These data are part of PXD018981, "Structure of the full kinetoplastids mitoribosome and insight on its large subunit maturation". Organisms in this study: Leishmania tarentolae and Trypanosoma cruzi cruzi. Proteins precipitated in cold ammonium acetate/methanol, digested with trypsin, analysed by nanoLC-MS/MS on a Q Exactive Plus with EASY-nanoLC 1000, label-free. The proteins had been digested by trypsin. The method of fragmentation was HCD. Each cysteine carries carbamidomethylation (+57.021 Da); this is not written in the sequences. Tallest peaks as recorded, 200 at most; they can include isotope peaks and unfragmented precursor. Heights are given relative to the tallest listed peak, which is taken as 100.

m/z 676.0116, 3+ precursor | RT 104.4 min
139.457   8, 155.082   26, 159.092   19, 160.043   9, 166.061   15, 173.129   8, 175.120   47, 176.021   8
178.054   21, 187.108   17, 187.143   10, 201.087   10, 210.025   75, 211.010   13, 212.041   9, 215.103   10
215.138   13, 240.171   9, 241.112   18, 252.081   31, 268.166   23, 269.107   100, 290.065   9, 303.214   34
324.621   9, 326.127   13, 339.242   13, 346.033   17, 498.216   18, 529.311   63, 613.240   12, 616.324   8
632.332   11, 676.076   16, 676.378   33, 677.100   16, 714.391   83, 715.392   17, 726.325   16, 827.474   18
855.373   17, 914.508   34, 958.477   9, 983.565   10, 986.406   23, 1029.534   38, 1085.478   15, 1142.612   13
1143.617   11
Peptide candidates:
1. MHGGMKELLDSLGQPEKR	firm
PTMs: none | Elemental formula: C85H144N26O27S2 | Mass error: -0.3 ppm | Organism: Leishmania tarentolae | Neutral mass: 2025.013 Da | Residues whose order the peaks leave open: G4-L8, G13-Q14, P15-E16
Interpreted peaks: 175.120: y1 | 241.112: a2 | 269.107: b2 | 303.214: y2 | 326.127: b3 | 529.311: y4 | 632.332: y17^3+ | 714.391: y6 | 715.392: y6 isotope | 827.474: y7 | 914.508: y8 | 1029.534: y9 | 1142.612: y10 | 1143.617: y10 isotope